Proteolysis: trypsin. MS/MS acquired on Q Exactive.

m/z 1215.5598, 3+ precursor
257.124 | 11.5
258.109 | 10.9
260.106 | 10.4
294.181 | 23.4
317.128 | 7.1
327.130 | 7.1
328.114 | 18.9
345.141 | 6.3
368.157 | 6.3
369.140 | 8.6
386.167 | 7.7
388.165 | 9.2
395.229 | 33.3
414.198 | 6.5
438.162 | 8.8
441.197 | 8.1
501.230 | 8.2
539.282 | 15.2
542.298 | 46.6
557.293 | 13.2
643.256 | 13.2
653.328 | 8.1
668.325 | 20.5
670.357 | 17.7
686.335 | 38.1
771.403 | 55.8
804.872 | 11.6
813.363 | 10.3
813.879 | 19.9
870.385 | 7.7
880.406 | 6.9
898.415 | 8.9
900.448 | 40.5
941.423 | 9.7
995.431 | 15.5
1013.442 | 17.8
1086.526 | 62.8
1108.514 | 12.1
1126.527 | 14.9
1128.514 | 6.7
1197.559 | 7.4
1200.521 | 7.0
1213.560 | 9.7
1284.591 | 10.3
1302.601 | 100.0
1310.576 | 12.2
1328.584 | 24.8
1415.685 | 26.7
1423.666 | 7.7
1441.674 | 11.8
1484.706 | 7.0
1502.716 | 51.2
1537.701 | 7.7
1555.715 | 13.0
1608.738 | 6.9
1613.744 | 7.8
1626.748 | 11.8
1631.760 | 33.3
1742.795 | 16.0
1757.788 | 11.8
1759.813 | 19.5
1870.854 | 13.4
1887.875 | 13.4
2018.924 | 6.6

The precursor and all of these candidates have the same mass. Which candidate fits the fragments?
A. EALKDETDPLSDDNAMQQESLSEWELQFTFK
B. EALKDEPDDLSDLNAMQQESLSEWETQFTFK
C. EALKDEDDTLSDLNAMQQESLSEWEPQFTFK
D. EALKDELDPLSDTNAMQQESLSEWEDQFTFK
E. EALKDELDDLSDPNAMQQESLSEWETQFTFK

Choose B, EALKDEPDDLSDLNAMQQESLSEWETQFTFK.

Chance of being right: 99%
What each peak is:
1302.601 y10+
1086.526 y8+
771.403 y6+
1502.716 y12+
542.298 y4+
900.448 y7+
686.335 b6+
1631.760 y13+
395.229 y3+
1415.685 y11+
1328.584 b12+
294.181 y2+
668.325 b6-H2O+
813.879 b15++
1759.813 y14+
328.114 int. PDD
1013.442 b9+
670.357 y5+
1742.795 y14-NH3+
995.431 b9-H2O+
539.282 b5-H2O+
1126.527 b10+
1870.854 y15-NH3+
1887.875 y15+
643.256 int. PDDLSD
557.293 b5+
1555.715 b14+
1310.576 b12-H2O+
1108.514 b10-H2O+
1757.788 b16+
1441.674 b13+
1626.748 b15+
804.872 b15-H2O++
257.124 int. QQ
258.109 int. QE
260.106 int. MQ
1284.591 y10-H2O+
1213.560 b11+
388.165 int. MQQ
898.415 b8+
653.328 y5-NH3+
441.197 b8-NH3++
1613.744 y13-H2O+
1423.666 b13-H2O+
870.385 b16-H2O++
386.167 int. QQE
1537.701 b14-H2O+
1197.559 y9-H2O+
317.128 int. NAM
327.130 int. QES-H2O
1484.706 y12-H2O+
880.406 y14++
1608.738 b15-H2O+
2018.924 y16+
414.198 int. DLNA
345.141 int. QES
368.157 int. QQE-H2O